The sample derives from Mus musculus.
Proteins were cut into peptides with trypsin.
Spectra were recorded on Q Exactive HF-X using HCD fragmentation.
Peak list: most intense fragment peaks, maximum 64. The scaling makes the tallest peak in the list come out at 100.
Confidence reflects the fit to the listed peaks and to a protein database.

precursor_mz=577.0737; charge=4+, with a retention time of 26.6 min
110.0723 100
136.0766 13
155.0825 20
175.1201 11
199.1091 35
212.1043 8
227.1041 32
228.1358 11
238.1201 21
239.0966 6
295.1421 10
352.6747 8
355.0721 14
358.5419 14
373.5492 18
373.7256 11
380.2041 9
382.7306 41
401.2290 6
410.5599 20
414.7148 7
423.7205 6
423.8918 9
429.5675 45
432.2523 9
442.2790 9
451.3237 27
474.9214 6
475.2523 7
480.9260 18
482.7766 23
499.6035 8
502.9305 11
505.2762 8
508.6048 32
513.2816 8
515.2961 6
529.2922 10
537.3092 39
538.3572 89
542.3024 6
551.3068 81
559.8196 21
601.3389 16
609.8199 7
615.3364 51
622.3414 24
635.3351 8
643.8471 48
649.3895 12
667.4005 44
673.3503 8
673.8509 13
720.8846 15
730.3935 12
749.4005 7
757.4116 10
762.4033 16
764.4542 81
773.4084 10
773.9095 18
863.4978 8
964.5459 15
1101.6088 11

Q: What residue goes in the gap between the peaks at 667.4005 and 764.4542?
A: The residue matching the gap of 97.0537 is proline (P), residue mass 97.0528.

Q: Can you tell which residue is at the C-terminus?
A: Lysine, i.e. K.

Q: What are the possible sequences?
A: (tmtpro)-RVSSETHQGPGTPESK(tmtpro) [0.99]

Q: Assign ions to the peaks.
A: 110.07 = immonium H, 538.36 = y_2, 764.45 = y_4, 551.31 = b_7^2, 615.34 = b_8^2, 643.85 = b_9^2, 429.57 = b_9^3, 667.40 = y_3, 382.73 = y_4^2, 199.11 = TP internal, 227.10 = PE internal, 451.32 = y_1, 482.78 = b_6^2, 410.56 = b_8^3, 155.08 = GP internal, 480.93 = b_11^3, 762.40 = b_12-H2O^2, 720.88 = b_11^2, 964.55 = b_6, 649.39 = y_3-H2O, 373.73 = y_4-H2O^2, 1101.61 = b_7, 432.25 = b_5^2, 635.34 = b_9-NH3^2, 863.50 = b_5, 212.10 = GPG internal, 542.30 = b_7-H2O^2

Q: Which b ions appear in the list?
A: b5, b6, b7, b8, b9 and b11.

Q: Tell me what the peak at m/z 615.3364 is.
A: m/z 615.3364: b_8^2, the first 8 residues (RVSSETHQ), charge 2+.